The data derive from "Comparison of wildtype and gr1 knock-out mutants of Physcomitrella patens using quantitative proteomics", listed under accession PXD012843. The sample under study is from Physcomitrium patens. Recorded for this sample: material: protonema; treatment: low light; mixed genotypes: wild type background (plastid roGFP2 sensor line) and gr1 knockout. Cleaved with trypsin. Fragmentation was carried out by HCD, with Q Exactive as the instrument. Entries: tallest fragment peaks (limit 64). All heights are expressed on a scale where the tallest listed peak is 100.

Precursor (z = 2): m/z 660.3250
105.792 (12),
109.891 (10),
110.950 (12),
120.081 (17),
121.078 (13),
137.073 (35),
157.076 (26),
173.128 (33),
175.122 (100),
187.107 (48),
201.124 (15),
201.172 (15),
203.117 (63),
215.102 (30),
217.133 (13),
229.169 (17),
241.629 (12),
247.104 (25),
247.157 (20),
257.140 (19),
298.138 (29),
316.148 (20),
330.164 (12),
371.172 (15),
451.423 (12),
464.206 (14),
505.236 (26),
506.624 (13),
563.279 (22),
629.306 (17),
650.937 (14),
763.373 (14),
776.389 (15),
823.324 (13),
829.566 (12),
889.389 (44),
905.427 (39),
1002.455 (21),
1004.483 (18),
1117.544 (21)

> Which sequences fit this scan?
DVTVENVVDSSR (very strong)

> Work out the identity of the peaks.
{"175.122": "y1", "187.107": "a2", "905.427": "y8", "215.102": "b2", "298.138": "b3-H2O", "563.279": "y5", "316.148": "b3", "1004.483": "y9", "776.389": "y7", "464.206": "y4", "330.164": "TVE internal"}

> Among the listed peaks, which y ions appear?
y1, y4, y5, y7, y8 and y9.

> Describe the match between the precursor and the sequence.
Expected m/z 660.3255; deviation -0.8 ppm.

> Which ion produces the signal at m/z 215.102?
For m/z 215.102, the assignment is b2: the first 2 residues (DV), charge 1+.